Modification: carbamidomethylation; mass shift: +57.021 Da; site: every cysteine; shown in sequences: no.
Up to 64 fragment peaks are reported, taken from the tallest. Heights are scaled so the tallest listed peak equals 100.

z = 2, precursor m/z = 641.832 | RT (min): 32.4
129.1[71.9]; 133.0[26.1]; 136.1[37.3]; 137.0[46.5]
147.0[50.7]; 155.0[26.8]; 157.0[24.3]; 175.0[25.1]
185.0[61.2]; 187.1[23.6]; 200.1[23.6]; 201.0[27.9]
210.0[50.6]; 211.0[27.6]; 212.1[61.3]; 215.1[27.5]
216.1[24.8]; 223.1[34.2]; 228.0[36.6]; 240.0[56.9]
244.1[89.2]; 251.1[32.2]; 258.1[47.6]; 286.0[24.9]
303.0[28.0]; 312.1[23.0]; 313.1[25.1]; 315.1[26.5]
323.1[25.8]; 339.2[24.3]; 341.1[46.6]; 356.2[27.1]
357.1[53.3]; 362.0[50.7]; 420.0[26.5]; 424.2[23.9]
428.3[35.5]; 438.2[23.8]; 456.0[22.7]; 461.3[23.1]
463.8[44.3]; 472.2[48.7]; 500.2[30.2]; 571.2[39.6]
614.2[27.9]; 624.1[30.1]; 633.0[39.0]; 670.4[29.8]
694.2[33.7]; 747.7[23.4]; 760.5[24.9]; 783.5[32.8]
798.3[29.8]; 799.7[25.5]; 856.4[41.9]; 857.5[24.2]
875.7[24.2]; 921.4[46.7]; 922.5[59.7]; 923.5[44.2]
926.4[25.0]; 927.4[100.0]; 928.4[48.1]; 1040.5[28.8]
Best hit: EQVQQVVMEGK(+8.01) (prob. 99%)
Elemental formula: C47[13C]6H91N13[15N]2O19S; Calculated monoisotopic mass: 1281.6478 Da; Matched intensity: 28%; Cleavages seen: 9 of 10; Taxon: Saccharomyces cerevisiae; Measured neutral mass: 1281.649 Da
Fragment matches: {"137.0": "y1-H2O", "155.0": "y1", "212.1": "y2", "240.0": "b2-H2O", "258.1": "b2", "323.1": "y3-H2O", "339.2": "b3-H2O", "341.1": "y3", "357.1": "b3", "463.8": "y8++", "472.2": "y4", "571.2": "y5", "633.0": "prec-H2O++", "670.4": "y6", "798.3": "y7", "926.4": "y8"}

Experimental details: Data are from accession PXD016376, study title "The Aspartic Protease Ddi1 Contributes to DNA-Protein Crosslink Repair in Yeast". Sample from Saccharomyces cerevisiae. The study asks whether the conserved aspartic protease Ddi1 helps repair DNA-protein crosslinks in budding yeast. Chromatin from yeast lacking WSS1 and DDI1, complemented with either wild-type DDI1 or the protease-dead ddi1-D220A and treated with hydroxyurea, was compared by SILAC proteomics. Chromatin pellets in 8 M urea, reduced/alkylated, Benzonase plus LysC then trypsin digestion, C18 desalting; 50 cm C18 nano-LC (nLC1000) on Orbitrap Fusion, HCD/EThcD fragmentation, ion-trap MS/MS, SILAC quantification. Conditions of this sample: material: chromatin fraction. The proteins underwent trypsin digestion. Mass spectrometer: Orbitrap Fusion. Fragmentation method: HCD. The fragment scans are low resolution (about ±0.5 m/z).